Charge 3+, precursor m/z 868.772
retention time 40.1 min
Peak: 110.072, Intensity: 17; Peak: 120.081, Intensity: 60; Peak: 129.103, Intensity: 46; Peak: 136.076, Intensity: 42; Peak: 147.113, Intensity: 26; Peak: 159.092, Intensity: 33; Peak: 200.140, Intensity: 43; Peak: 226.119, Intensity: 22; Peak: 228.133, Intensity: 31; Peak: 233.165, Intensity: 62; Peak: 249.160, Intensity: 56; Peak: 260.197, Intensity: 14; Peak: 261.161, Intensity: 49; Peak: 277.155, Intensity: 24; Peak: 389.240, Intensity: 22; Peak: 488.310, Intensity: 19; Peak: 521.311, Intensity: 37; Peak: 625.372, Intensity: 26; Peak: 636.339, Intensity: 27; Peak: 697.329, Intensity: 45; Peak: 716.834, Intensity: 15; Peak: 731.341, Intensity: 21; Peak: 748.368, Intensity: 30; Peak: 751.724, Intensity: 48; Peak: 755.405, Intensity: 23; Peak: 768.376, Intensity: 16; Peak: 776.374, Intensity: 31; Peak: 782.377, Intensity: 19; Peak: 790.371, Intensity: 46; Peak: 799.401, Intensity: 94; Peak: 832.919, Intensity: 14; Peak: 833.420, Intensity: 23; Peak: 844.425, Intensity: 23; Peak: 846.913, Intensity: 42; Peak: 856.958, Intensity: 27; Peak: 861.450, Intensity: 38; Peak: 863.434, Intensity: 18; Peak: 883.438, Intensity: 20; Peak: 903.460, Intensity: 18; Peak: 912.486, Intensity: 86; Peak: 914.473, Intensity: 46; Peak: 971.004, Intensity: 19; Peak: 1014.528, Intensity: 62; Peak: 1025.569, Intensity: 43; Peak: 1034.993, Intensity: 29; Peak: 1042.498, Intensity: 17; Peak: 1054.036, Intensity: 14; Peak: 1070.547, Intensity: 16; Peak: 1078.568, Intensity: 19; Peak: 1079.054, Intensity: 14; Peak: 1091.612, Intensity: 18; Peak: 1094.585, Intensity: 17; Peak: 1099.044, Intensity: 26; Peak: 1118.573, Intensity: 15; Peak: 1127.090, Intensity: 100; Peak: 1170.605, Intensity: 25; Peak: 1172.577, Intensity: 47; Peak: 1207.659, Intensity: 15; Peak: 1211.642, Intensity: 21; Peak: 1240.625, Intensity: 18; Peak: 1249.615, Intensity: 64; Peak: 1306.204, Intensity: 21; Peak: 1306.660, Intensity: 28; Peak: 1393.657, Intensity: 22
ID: LFFKNGRDDNGEWLIYDFNLK
Confidence: 0.99
Organism: Methanococcus maripaludis
Neutral mass: 2603.294 Da
Matched peaks:
- F immonium, 120.081
- y(1)-H2O, 129.103
- Y immonium, 136.076
- y(1), 147.113
- W immonium, 159.092
- NL-CO internal, 200.140
- NL internal, 228.133
- a(2), 233.165
- y(2), 260.197
- b(2), 261.161
- y(4), 521.311
- y(5), 636.339
- b(12)²⁺, 697.329
- y(6)-NH3, 782.377
- b(13)²⁺, 790.371
- y(6), 799.401
- b(14)²⁺, 846.913
- b(15)²⁺, 903.460
- y(7), 912.486
- y(8), 1025.569
- y(17)²⁺, 1034.993
- b(17)²⁺, 1042.498
- y(18)²⁺, 1099.044
- y(19)²⁺, 1172.577
- y(9), 1211.642
- b(12), 1393.657
Probably mixed in: LYNSGVNILGTSPQSIDLAEDRDQFIHVLEK [z=4] - b(2) 277.155, y(3) 389.240, y(4) 488.310, y(5) 625.372, b(7) 748.368, b(8) 861.450

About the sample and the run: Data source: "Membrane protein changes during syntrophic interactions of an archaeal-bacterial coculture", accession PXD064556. The study's record names Nitratidesulfovibrio vulgaris str. Hildenborough and Methanococcus maripaludis S2. Conditions of this sample: treatment: monoculture; material: whole cells; medium: CCMA medium, anaerobic, 37 °C; time: stationary phase. Digestion enzyme: trypsin. How were the spectra acquired? On Orbitrap Exploris 480, using HCD.